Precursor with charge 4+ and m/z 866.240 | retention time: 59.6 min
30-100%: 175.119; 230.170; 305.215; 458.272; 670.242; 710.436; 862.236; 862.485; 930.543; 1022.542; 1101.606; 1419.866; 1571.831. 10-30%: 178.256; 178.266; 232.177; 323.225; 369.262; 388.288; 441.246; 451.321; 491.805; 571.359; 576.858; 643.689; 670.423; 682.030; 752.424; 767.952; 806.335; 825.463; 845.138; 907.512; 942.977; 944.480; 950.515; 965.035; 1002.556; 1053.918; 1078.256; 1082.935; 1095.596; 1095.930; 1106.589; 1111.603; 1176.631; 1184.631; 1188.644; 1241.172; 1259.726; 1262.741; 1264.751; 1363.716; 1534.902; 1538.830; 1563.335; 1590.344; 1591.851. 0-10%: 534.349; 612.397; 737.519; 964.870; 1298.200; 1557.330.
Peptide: (+304.21)-K(+304.21)MNLGVGAYRDDNGK(+304.21)PYVLPSVR, probability 90%
Modified residues: a TMTpro tag on the N-terminus, a TMTpro tag on K1 and a TMTpro tag on K15
Calculated monoisotopic mass: 3460.9435 Da
Explained intensity: 35%
Source protein: Aspartate aminotransferase, mitochondrial (Got2, P05202)
Species: Mus musculus
Peak assignments:
175.12 y1 +R
458.27 y4 +PSV
571.36 y5 +L
670.42 y6 +V
930.54 y8 +PY
1419.87 y10 +GK(+304.21)
710.44 y10 2+
737.52 b1 +(+304.21)-K(+304.21)
369.26 b1 2+
491.81 b3 2+ +MN
576.86 b5 2+ +LG
907.51 b11 2+
965.04 b12 2+ +D
643.69 b12 3+
441.25 y4-NH3
305.22 intact tag

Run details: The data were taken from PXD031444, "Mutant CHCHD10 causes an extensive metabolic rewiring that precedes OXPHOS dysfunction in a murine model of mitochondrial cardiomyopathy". organism=Mus musculus. Proteins were subjected to digestion with trypsin. Setup: Orbitrap Fusion Lumos, HCD.